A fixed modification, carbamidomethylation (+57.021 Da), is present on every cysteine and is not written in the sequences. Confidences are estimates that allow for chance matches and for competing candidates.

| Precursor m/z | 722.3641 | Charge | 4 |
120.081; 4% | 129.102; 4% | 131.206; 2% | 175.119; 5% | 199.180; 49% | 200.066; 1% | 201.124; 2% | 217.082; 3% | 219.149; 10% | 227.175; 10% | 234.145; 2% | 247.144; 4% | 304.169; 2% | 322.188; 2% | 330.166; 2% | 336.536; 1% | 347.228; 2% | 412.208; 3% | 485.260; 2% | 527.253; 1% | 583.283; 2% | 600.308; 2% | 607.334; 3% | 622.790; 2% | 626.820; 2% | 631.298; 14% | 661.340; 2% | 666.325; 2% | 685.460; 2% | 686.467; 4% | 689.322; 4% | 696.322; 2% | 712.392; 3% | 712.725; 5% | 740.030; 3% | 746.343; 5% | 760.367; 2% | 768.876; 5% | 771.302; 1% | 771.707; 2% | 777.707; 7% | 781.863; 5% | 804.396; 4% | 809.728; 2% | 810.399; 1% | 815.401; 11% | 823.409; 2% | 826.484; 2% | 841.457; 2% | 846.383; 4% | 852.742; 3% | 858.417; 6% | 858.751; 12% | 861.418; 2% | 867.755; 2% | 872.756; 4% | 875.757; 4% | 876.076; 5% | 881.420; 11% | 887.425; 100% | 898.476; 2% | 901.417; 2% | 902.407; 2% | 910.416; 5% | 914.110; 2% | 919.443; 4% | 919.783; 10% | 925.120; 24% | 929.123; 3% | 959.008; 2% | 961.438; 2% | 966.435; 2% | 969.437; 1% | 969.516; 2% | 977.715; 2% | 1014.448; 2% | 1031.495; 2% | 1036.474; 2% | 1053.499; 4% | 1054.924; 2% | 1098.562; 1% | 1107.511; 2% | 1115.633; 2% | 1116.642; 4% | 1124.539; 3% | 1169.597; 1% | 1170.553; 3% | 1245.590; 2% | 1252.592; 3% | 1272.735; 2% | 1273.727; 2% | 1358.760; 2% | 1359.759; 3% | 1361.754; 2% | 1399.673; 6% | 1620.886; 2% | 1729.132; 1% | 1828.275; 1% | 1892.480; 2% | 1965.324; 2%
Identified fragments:
- 120.081: immonium F
- 175.119: y1
- 199.180: a2
- 201.124: internal-IS
- 217.082: internal-SE
- 227.175: b2
- 304.169: y4^2+
- 322.188: y2
- 330.166: internal-ISE
- 412.208: y6^2+
- 527.253: y8^2+
- 607.334: y4
- 622.790: y10-NH3^2+
- 631.298: y10^2+
- 746.343: y12^2+
- 777.707: y19^3+
- 781.863: y13^2+
- 815.401: y20^3+
- 823.409: y6
- 826.484: b7
- 846.383: y14^2+
- 858.417: y21^3+
- 858.751: y21^3+ 13C
- 887.425: y22^3+
- 901.417: y15-H2O^2+
- 910.416: y15^2+
- 925.120: y23^3+
- 959.008: b17-H2O^2+
- 1036.474: y8-NH3
- 1053.499: y8
- 1107.511: y9-NH3
- 1124.539: y9
Match: IISEINRLQQEATEHATESEERFR
Certainty: 0.99
PTMs: none; Calculated mass: 2885.4268 Da; Precursor mass error: +0.2 ppm; Matched intensity: 61%; Backbone bonds with an ion: 17 of 23; Protein match: EMILIN-1 (EMILIN1, Q9Y6C2); Location: 685-708; Protein's organism: Homo sapiens; Observed mass: 2885.427 Da

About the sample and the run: The biological material was derived from Homo sapiens. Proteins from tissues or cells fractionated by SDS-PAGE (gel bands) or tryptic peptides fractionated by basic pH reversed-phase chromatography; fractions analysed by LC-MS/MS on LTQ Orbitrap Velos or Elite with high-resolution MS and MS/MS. Sample conditions: clinical group: histologically normal; time: fetal; material: ovary; extract: basic reversed-phase peptide fractionation; method: basic reversed-phase fractionation, LTQ Orbitrap Elite; fraction: 19. Protease for the digest: trypsin. Dissociation method: HCD.